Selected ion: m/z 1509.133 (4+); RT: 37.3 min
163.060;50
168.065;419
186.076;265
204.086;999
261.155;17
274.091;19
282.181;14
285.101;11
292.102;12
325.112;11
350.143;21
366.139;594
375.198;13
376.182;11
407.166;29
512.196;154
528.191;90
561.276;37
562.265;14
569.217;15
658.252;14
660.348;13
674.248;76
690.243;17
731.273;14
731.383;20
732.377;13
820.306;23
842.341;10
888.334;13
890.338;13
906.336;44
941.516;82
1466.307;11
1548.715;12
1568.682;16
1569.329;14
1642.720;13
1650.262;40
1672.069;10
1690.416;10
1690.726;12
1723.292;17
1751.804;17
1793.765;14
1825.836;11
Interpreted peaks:
168.065,ox HexNAc-2H2O
186.076,ox HexNAc-H2O
204.086,ox HexNAc
261.155,y_3
274.091,ox NeuAc-H2O
282.181,int(PIA)
285.101,b_2
292.102,ox NeuAc
366.139,ox HexHexNAc
375.198,y_4
512.196,ox HexHexNAcFuc
528.191,ox Hex2HexNAc
561.276,y_5
660.348,y_6
731.383,y_7
842.341,b_7-CH4SO
888.334,b_7-H2O
906.336,b_7
941.516,y_9
1548.715,Y0++
1650.262,Y1++
1723.292,Y1+Fuc++
1751.804,Y2++
1793.765,b_15-H2O
Matches:
  M[+15.9949]HYDQSQPPYYNVTAMNVPIAVWNGGK carrying about 2936 Da of N-glycan of unsettled composition, taking the precursor as the M+1 isotope peak - good

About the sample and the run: Proteins were subjected to digestion with trypsin. Ions fragmented via HCD.